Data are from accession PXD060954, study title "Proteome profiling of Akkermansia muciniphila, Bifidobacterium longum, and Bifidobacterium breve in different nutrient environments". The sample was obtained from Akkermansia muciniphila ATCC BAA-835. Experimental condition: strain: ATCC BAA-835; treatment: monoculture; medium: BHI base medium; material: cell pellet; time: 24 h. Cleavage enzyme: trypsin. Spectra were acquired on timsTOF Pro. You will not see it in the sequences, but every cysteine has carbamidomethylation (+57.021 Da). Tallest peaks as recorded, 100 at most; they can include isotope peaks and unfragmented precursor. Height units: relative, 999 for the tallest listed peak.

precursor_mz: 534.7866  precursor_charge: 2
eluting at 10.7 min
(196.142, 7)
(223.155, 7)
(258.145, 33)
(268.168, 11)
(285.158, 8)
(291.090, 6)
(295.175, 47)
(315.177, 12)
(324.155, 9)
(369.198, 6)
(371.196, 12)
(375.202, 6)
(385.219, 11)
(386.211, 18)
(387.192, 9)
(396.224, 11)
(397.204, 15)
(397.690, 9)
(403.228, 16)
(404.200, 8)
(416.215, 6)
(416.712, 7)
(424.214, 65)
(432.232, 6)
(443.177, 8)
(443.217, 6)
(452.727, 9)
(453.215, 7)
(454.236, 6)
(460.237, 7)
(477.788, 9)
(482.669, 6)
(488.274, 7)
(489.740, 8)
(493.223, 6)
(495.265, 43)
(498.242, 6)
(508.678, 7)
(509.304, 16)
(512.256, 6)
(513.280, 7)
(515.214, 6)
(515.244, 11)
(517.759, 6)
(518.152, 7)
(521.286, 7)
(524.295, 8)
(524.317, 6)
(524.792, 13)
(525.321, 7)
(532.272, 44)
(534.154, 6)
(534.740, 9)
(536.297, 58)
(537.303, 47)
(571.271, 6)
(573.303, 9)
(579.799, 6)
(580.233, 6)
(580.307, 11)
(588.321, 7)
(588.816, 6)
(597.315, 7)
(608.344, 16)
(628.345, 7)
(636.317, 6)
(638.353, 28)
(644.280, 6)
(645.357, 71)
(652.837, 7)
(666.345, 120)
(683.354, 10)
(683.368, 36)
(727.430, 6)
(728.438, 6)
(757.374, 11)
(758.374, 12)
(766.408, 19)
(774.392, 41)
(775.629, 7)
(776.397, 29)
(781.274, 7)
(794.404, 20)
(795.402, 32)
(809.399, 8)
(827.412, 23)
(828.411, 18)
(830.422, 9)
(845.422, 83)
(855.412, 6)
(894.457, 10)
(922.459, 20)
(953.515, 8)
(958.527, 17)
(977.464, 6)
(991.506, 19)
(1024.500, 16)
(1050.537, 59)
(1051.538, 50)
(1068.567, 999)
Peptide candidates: not identified
Precursor neutral mass: 1067.559 Da